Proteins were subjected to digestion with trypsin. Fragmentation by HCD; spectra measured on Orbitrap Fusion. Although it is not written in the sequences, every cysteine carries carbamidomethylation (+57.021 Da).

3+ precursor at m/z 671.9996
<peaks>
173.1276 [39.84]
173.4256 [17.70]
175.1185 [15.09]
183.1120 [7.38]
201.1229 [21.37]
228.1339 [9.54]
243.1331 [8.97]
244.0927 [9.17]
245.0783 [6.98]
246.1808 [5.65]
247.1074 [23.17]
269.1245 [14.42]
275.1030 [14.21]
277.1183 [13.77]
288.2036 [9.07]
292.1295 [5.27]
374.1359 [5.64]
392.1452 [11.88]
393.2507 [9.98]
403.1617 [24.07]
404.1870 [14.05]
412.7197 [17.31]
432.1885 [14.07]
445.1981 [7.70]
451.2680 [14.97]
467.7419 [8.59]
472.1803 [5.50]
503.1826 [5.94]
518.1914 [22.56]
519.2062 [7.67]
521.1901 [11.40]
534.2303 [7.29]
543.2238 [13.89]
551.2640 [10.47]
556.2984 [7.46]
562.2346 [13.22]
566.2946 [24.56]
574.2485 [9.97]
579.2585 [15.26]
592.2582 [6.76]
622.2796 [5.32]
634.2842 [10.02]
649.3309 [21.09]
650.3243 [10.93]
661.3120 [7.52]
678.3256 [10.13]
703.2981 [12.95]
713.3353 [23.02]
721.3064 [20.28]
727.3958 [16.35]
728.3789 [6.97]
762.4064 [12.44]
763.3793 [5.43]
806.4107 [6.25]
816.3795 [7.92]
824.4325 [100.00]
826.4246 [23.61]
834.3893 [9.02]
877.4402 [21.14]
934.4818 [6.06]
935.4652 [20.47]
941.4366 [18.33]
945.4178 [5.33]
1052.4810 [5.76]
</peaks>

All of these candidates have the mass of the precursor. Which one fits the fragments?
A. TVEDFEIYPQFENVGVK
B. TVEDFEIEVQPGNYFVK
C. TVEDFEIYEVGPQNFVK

Best fit: B

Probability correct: 99%
Ions assigned: 246.1808: y2, 393.2507: y3, 824.4325: y7, 412.7197: y7++, 201.1229: b2, 445.1981: b4, 592.2582: b5, 721.3064: b6, 834.3893: b7, 935.4652: y8-NH3, 183.1120: b2-H2O, 574.2485: b5-H2O, 703.2981: b6-H2O, 816.3795: b7-H2O, 945.4178: b8-H2O, 173.1276: a2, 269.1245: int(PGN), 374.1359: int(EDF-H2O), 392.1452: int(EDF), 432.1885: int(PGNY), 521.1901: int(EDFE), 579.2585: int(PGNYF), 678.3256: int(PGNYFV)